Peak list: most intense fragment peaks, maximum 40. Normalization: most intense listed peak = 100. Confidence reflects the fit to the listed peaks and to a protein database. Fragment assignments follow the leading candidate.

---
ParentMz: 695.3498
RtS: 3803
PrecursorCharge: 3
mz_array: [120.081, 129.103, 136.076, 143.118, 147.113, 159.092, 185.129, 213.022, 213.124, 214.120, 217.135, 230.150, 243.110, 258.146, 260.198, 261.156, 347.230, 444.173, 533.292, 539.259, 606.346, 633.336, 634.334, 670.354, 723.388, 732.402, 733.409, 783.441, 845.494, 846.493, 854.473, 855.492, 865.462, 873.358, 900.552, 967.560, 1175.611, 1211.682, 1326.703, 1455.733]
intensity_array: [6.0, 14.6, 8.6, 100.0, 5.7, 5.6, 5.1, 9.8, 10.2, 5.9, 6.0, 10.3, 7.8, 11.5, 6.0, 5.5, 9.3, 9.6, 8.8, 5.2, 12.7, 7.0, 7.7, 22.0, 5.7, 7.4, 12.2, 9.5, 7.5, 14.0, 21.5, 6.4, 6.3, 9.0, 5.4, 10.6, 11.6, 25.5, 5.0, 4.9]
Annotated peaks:
mz,ion
143.118,a1
1211.682,y11
670.354,y6
854.473,y8
606.346,y11(2+)
258.146,b2
967.560,y9
230.150,a2
783.441,y7
347.230,y3
873.358,b7
533.292,y5
243.110,internal NQ
260.198,y2
120.081,imm(F)
185.129,internal IA
1326.703,y12
1455.733,y13
Sequence: (+57.02)-ISNQEEDPFIAIHADSKL, probability 65%
Observed mass: 2083.028 Da

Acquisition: The sample was obtained from Danio rerio. Sample conditions: material: gastrointestinal tract. Digest: trypsin. MS/MS on Q Exactive HF, fragmentation by HCD.